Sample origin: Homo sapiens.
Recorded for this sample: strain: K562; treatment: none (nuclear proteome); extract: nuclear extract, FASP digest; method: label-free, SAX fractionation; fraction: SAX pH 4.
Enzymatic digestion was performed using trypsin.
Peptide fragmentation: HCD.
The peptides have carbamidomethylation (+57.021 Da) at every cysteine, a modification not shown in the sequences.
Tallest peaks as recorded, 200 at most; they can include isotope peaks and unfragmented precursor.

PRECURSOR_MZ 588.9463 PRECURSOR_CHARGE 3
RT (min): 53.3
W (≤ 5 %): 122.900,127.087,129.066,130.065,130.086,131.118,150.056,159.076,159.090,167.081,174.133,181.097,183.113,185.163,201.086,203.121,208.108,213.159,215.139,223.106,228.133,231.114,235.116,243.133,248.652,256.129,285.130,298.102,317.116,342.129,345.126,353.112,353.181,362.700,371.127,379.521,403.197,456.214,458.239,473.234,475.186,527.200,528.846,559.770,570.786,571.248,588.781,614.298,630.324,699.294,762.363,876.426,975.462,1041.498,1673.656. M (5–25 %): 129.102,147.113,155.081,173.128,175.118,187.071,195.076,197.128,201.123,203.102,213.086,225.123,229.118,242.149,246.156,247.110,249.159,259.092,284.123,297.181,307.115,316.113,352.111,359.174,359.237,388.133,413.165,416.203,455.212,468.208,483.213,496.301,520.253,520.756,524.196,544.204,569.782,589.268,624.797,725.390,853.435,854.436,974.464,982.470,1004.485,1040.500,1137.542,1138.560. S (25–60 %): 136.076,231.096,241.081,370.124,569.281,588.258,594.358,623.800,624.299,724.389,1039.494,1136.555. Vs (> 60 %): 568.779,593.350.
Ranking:
1. EEEIQPGEEMPHLAR [firm, 99%]
Modified residues: none | Calculated mass: 1763.8148 Da | Precursor error: +1.3 ppm | Source protein: Forkhead box protein M1 (FOXM1, Q08050) | Location: 461-475 | Observed mass: 1763.817 Da
Fragment ions:
mz,ion
175.118,y1
246.156,y2
359.237,y3
496.301,y4
248.652,y4^2+
593.350,y5
297.181,y5^2+
724.389,y6
362.700,y6^2+
853.435,y7
982.470,y8
1039.494,y9
520.253,y9^2+
1136.555,y10
568.779,y10^2+
259.092,b2
388.133,b3
559.770,y10-H2O^2+
623.800,y11-H2O^2+
241.081,b2-H2O
370.124,b3-H2O
483.213,b4-H2O
231.096,a2
127.087,int(PG-CO)
155.081,int(PG)
159.076,int(GE-CO)
187.071,int(GE)
215.139,int(EI-CO)
225.123,int(EI-H2O)
235.116,int(PH)
242.149,int(IQ)
243.133,int(EI)
284.123,int(PGE)
298.102,int(GEE-H2O)
316.113,int(GEE)
413.165,int(PGEE)
544.204,int(PGEEM)
317.116,int(GEE) iso1
371.127,b3-H2O iso1
520.756,y9^2+ iso1
569.281,y10^2+ iso1
569.782,y10^2+ iso2
594.358,y5 iso1
624.299,y11-H2O^2+ iso1
624.797,y11-H2O^2+ iso2
725.390,y6 iso1
854.436,y7 iso1
1040.500,y9 iso1
1041.498,y9 iso2